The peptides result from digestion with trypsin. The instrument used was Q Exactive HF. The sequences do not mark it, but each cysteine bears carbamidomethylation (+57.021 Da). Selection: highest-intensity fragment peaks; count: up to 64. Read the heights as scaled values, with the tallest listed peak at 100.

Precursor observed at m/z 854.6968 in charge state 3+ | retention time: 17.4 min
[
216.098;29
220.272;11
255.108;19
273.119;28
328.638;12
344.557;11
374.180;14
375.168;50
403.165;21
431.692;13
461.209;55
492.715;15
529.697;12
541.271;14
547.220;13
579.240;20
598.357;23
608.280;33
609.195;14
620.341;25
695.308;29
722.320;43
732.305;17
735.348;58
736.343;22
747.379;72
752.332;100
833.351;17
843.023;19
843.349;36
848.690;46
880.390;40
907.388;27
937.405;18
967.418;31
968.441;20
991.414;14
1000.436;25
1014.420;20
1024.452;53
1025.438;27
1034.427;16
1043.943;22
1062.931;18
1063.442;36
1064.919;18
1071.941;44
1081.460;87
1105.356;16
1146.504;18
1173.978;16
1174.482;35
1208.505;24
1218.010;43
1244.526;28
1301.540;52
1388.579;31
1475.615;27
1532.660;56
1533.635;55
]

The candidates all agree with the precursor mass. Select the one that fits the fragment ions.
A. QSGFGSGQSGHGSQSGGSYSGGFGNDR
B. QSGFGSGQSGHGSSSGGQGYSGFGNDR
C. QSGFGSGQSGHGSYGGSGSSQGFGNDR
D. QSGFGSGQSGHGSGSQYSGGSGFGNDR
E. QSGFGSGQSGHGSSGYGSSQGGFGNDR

Choose E, QSGFGSGQSGHGSSGYGSSQGGFGNDR.

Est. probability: 99%
Peak annotations: 461.21 [y_4+] | 608.28 [y_5+] | 722.32 [y_7+] | 937.41 [y_9+] | 1024.45 [y_10+] | 1081.46 [y_11+] | 1244.53 [y_12+] | 1301.54 [y_13+] | 1388.58 [y_14+] | 1475.62 [y_15+] | 1532.66 [y_16+] | 907.39 [y_19++] | 1071.94 [y_23++] | 1173.98 [y_25++] | 216.10 [b_2+] | 273.12 [b_3+] | 1174.48 [b_13+] | 833.35 [y_8-NH3+] | 1063.44 [y_11-H2O+] | 991.41 [y_21-NH3++] | 1034.43 [y_22-H2O++] | 1062.93 [y_23-H2O++] | 1208.51 [y_26-H2O++] | 255.11 [b_3-H2O+] | 403.17 [b_4-NH3+] | 547.22 [b_6-NH3+] | 732.31 [b_8-NH3+] | 579.24 [b_13-NH3++] | 848.69 [precursor-H2O+++]